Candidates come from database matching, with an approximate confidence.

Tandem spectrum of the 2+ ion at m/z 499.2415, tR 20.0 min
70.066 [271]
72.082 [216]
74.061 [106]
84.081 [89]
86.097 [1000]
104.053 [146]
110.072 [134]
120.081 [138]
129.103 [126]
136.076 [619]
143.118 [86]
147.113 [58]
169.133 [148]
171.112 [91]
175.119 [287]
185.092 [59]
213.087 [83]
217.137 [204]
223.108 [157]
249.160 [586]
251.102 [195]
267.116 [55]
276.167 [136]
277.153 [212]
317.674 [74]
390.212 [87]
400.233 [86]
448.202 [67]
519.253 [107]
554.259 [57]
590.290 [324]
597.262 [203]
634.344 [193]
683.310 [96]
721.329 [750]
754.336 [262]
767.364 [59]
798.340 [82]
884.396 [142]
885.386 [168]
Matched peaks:
175.12	y1 +R
390.21	y3 +SQ
519.25	y4 +E
590.29	y5 +A
721.33	y6 +M
884.40	y7 +Y
277.15	b2 +LY
249.16	a2
86.10	immonium L/I
104.05	immonium M
136.08	immonium Y
First choice: LYMAESQR
Posterior probability: 99%
Formula: C42H68N12O14S; Monoisotopic mass: 996.4699 Da; Precursor mass error: -1.4 ppm; Backbone bonds with an ion: 6 of 7; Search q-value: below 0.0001; Protein match: Transcriptional regulator, GntR family (Pden_3389, A1B7G8); Position in protein: 154-161; Protein's organism: Paracoccus denitrificans; Neutral mass: 996.468 Da

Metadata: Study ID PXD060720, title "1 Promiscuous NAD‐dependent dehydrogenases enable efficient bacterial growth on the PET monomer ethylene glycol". The sample originates from Paracoccus denitrificans SD1. The sample: material: cells. The proteins had been digested by trypsin. Instrument: Orbitrap Exploris 480; fragmentation: HCD.